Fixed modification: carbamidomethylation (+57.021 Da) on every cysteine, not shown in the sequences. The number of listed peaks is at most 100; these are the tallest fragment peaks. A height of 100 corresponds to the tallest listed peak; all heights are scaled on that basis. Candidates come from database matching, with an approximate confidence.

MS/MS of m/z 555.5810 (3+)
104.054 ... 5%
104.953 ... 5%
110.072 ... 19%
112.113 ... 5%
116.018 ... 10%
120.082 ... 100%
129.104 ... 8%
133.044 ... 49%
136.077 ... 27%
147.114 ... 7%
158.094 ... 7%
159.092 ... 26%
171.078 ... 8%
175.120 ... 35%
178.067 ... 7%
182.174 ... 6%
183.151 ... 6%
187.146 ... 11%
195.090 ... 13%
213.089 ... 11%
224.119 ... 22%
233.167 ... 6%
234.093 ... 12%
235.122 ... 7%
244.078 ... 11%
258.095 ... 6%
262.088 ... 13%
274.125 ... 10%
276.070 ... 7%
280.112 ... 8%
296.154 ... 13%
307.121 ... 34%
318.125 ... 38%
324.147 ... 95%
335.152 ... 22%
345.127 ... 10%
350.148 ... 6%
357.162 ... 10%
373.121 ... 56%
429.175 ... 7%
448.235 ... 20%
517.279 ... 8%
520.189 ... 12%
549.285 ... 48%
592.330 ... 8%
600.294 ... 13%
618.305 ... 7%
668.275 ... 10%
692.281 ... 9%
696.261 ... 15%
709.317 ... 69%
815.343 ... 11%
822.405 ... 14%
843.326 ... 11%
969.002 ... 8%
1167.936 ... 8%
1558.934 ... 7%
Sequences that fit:
- WHPDCFLCTICR [99%]
PTMs: only the fixed ones
Elemental formula: C72H105N21O19S3
Share of listed intensity explained: 70%
Cleavages seen: 8 of 11
Organism: Clonorchis sinensis
Observed mass: 1663.721 Da
Residues whose order the peaks leave open: W1-H2, P3-C5
Peak annotations:
mz,ion
175.120,y_1
335.152,y_2
448.235,y_3
549.285,y_4
709.317,y_5
822.405,y_6
324.147,b_2
696.261,b_5
843.326,b_6
158.094,y_1-NH3
318.125,y_2-NH3
296.154,a_2
213.089,internal-PD
234.093,internal-CT-CO
235.122,internal-HP
244.078,internal-CT-H2O
262.088,internal-CT
274.125,internal-LC
350.148,internal-HPD
373.121,internal-PDC
520.189,internal-PDCF
110.072,immonium H
120.082,immonium F
133.044,immonium C(cam)
159.092,immonium W

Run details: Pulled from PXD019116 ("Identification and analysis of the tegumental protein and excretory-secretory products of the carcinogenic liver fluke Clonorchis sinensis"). The study's record names Rattus norvegicus and Clonorchis sinensis. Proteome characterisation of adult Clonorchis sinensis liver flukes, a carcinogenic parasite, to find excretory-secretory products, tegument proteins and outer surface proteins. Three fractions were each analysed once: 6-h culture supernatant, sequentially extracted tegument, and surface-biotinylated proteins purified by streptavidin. Sample conditions: time: adult stage. Proteins were proteolysed with trypsin. Spectra were acquired on LTQ Orbitrap Elite.